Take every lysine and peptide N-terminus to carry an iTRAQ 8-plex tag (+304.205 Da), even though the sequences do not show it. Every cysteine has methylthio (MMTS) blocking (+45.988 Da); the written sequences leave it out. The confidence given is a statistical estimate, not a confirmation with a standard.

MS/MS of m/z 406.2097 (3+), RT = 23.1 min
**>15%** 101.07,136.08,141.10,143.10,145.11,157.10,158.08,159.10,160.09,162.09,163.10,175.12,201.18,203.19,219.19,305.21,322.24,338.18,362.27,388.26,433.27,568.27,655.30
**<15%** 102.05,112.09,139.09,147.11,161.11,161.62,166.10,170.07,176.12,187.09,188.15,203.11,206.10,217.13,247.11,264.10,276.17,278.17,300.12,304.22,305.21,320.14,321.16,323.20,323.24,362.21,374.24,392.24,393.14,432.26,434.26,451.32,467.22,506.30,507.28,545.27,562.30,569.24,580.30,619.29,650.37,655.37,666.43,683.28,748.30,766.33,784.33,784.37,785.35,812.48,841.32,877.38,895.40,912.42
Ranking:
  QESTEYR 99%
Modifications: only the fixed ones
Chemical formula: C44[13C]7H81N14[15N]O19
Bond coverage: 6 of 6
Source protein: Vimentin (VIM, P08670)
Position in protein: 314-320
Residues whose order the peaks leave open: none
Peaks accounted for:
* 175.12 = y1+
* 338.18 = y2+
* 467.22 = y3+
* 568.27 = y4+
* 655.30 = y5+
* 433.27 = b1+
* 562.30 = b2+
* 321.16 = y2-NH3+
* 766.33 = y6-H2O+
* 101.07 = immonium Q
* 102.05 = immonium E
* 112.09 = immonium R-NH3
* 136.08 = immonium Y
* 305.21 = tag ion

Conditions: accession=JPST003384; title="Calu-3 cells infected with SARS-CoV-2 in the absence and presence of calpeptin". The analysed material came from Homo sapiens. Digestion was done with trypsin. The instrument in this experiment was TripleTOF 5600.